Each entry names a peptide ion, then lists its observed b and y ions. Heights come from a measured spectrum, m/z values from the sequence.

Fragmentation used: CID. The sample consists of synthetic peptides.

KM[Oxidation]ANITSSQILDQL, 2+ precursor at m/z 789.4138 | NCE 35
260.160 6 y2
347.175 2 b3
375.187 13 y3
425.210 2 b8²⁺
461.218 3 b4
488.271 17 y4
489.240 5 b9²⁺
545.782 14 b10²⁺
574.302 36 b5
601.356 17 y5
602.324 13 b11²⁺
659.837 18 b12²⁺
675.349 32 b6
723.867 100 b13²⁺
729.414 8 y6
762.381 25 b7
816.446 10 y7
849.413 12 b8
903.478 19 y8
977.472 30 b9
1004.526 31 y9
1090.556 70 b10
1117.610 5 y10
1203.640 63 b11
1231.653 3 y11
1302.690 3 y12
1318.667 35 b12

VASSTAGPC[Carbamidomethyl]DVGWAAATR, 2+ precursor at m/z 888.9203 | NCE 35
276.167 3 y2
347.204 9 y3
418.241 14 y4
446.225 3 b5
489.278 24 y5
517.262 8 b6
574.283 5 b7
602.282 3 y11²⁺
630.793 4 y12²⁺
666.312 4 y13²⁺
675.357 9 y6
716.836 4 y14²⁺
732.379 45 y7
760.352 10 y15²⁺
803.868 19 y16²⁺
831.447 15 y8
839.386 3 y17²⁺
946.474 13 y9
1045.462 11 b11
1102.483 3 b12
1106.505 2 y10
1203.557 65 y11
1260.579 100 y12
1288.563 12 b13
1331.616 28 y13
1359.600 8 b14
1430.637 8 b15
1432.664 5 y14
1501.674 5 b16
1602.722 2 b17

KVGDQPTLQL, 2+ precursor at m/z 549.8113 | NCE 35
228.171 2 b2
260.160 14 y2
373.245 5 y3
400.219 23 b4
420.235 7 b8²⁺
474.292 1 y4
484.264 100 b9²⁺
528.278 43 b5
571.345 39 y5
625.330 2 b6
699.404 7 y6
726.378 16 b7
839.462 74 b8
871.452 5 y8
967.521 14 b9

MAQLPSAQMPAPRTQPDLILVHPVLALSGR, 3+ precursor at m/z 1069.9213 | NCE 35
331.143 3 b3
444.228 3 b4
475.283 2 y9²⁺
524.817 2 y10²⁺
637.901 2 y12²⁺
690.350 1 b13²⁺
694.443 2 y13²⁺
699.349 2 b7
715.446 2 y7
800.483 2 y15²⁺
812.499 26 y8
827.408 2 b8
853.429 2 b16²⁺
864.512 2 y16²⁺
910.943 3 b17²⁺
915.036 2 y17²⁺
949.558 22 y9
958.448 6 b9
967.485 3 b18²⁺
993.086 2 y18²⁺
1024.027 4 b19²⁺
1041.613 14 y19²⁺
1048.626 11 y10
1055.501 3 b10
1080.569 2 b20²⁺
1125.658 36 y21²⁺
1126.538 12 b11
1130.103 7 b21²⁺
1161.710 11 y11
1191.178 12 y22²⁺
1198.632 8 b22²⁺
1223.591 4 b12
1247.159 6 b23²⁺
1255.207 8 y23²⁺
1274.794 2 y12
1290.726 3 y24²⁺
1334.242 6 y25²⁺
1353.235 2 b25²⁺
1379.692 2 b13
1382.768 100 y26²⁺
1387.878 5 y13
1388.754 4 b26²⁺
1439.310 3 y27²⁺
1445.296 2 b27²⁺
1488.812 1 b28²⁺
1599.958 2 y15
1608.798 2 b15
1820.878 1 b17

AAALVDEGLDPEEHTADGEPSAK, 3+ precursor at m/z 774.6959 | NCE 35
327.203 7 b4
402.235 4 y4
426.271 11 b5
541.298 4 b6
571.260 3 y11²⁺
588.299 4 y6
670.341 9 b7
684.307 42 y13²⁺
703.326 14 y7
727.362 21 b8
741.821 40 y14²⁺
798.363 14 y15²⁺
810.381 3 b16²⁺
826.874 41 y16²⁺
840.446 11 b9
867.894 3 b17²⁺
891.395 19 y17²⁺
948.908 100 y18²⁺
955.473 11 b10
960.927 4 b19²⁺
998.443 68 y19²⁺
1054.985 11 y20²⁺
1090.503 9 y21²⁺
1181.568 1 b12
1367.607 2 y13

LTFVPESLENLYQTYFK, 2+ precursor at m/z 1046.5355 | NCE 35
362.207 5 b3
457.245 3 y3
461.276 14 b4
558.292 9 y4
686.351 8 y5
687.371 5 b6
774.403 1 b7
816.401 86 y13²⁺
849.414 15 y6
865.935 14 y14²⁺
887.487 5 b8
939.470 7 y15²⁺
962.498 5 y7
1016.530 6 b9
1076.541 11 y8
1130.573 2 b10
1205.584 15 y9
1243.657 7 b11
1318.668 6 y10
1405.700 9 y11
1406.720 12 b12
1534.779 8 b13
1631.795 100 y13
1635.826 2 b14
1730.864 1 y14
1798.890 2 b15

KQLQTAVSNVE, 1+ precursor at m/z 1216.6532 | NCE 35
498.303 2 b4
547.272 1 y5
599.351 3 b5
618.309 1 y6
670.388 11 b6
719.357 1 y7
769.457 43 b7
847.416 3 y8
856.489 13 b8
960.500 3 y9
970.532 24 b9
1069.600 100 b10
1088.558 3 y10

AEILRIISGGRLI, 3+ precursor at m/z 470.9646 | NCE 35
201.087 22 b2
245.186 3 y2
258.169 2 y5²⁺
292.182 3 b5²⁺
301.685 22 y6²⁺
314.171 7 b3
348.724 16 b6²⁺
358.227 17 y7²⁺
401.287 1 y3
405.266 70 b7²⁺
414.769 28 y8²⁺
427.255 13 b4
448.782 23 b8²⁺
458.309 7 y4
477.293 1 b9²⁺
492.819 11 y9²⁺
515.330 20 y5
549.361 29 y10²⁺
583.356 7 b5
602.362 84 y6
605.903 100 y11²⁺
640.396 17 b12²⁺
670.425 4 y12²⁺
696.440 21 b6
715.446 5 y7
809.524 15 b7
828.530 3 y8

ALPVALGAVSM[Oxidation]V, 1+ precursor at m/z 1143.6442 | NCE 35
352.154 2 y3
381.250 4 b4
452.287 9 b5
565.371 21 b6
579.281 9 y6
622.392 15 b7
692.365 17 y7
693.429 84 b8
763.402 20 y8
792.498 100 b9
862.470 2 y9
879.530 35 b10
959.523 5 y10
1026.565 45 b11

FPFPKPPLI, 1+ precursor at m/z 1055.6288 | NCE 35
342.239 4 y3
392.197 3 b3
439.292 100 y4
489.250 2 b4
567.386 7 y5
617.345 35 b5
664.439 38 y6
714.397 3 b6
811.450 21 b7
908.560 4 y8
924.534 21 b8

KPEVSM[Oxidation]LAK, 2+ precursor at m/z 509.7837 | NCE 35
218.150 1 y2
226.155 7 b2
227.637 2 b4²⁺
355.198 2 b3
436.731 3 b8²⁺
445.736 27 y8²⁺
454.266 2 b4
478.269 100 y4
565.301 4 y5
664.370 4 y6
688.333 2 b6
793.412 14 y7
801.417 3 b7
872.455 7 b8
890.465 27 y8